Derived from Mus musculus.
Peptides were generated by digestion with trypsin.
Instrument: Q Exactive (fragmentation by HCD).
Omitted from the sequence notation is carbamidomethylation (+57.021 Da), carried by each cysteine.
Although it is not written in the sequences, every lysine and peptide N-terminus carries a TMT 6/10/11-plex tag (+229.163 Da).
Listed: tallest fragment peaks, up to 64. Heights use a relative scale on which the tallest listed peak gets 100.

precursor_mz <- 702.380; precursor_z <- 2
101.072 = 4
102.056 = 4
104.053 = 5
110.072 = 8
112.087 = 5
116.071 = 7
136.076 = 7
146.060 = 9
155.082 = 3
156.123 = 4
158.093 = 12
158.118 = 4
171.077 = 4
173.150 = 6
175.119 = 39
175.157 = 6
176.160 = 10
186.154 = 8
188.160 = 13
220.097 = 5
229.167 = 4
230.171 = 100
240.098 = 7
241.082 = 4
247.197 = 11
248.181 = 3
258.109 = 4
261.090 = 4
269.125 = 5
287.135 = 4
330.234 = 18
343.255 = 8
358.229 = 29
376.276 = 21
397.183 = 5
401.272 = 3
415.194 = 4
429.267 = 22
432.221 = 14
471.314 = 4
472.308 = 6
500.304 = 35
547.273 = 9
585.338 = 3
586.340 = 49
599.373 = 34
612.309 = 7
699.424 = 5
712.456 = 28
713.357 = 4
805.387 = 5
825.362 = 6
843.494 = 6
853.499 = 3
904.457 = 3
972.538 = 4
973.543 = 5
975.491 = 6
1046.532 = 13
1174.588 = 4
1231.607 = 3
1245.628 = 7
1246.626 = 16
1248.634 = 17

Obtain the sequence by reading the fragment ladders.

Since the precursor at m/z 702.380 has charge 2+, its neutral mass is 1402.745 Da.

The y series goes from the C-terminus, and its starting value is water plus a proton (19.018):
y1 175.119: +156.101 = R
y3 432.221: +257.102 = tentatively A + W, or C(+57.02) + P, or E + Q, order unknown
y 805.387: +373.166 = a stretch of undetermined residues
y 904.457: +99.070 = V
y 975.491: +71.034 = A
y 1046.532: +71.041 = A
Delta (MH+ - last y): 357.22 = Q with the terminal +229.16

With a proton (1.007) as the starting point, the b ladder from the N-terminus reads:
b1 358.229: +357.222 = Q with the terminal +229.16
b2 429.267: +71.038 = A
b3 500.304: +71.037 = A
b4 599.373: +99.069 = V
b5 712.456: +113.083 = L/I
b6 843.494: +131.038 = M
b7 972.538: +129.044 = E
The gap from the last b ion to the whole peptide (MH+, less water) is 413.20, which corresponds to a stretch of undetermined residues

Putting the steps together: QAAVLME{257.102}R. This is not a full sequence. Mass does not tell L from I, so L stands for either.

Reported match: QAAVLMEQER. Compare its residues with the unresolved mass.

QE accounts for the 257.102 gap (calc. 257.101).
Peptide mass: 1402.744 Da (calculated).

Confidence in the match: near certain, 99%
Peak annotations:
y1: 175.119
y3: 432.221
y6: 805.387
y7: 904.457
y8: 975.491
y9: 1046.532
b1: 358.229
b2: 429.267
b3: 500.304
b4: 599.373
b5: 712.456
b6: 843.494
b7: 972.538
y1-NH3: 158.093
y2-NH3: 287.135
y3-NH3: 415.194
a1: 330.234
a2: 401.272
a3: 472.308
int EQ-H2O: 240.098
int EQ: 258.109
int ME: 261.090
Imm-Q: 101.072
Imm-E: 102.056
Imm-M: 104.053
Imm-R-NH3: 112.087
cleaved tag: 230.171
b7 isotope: 973.543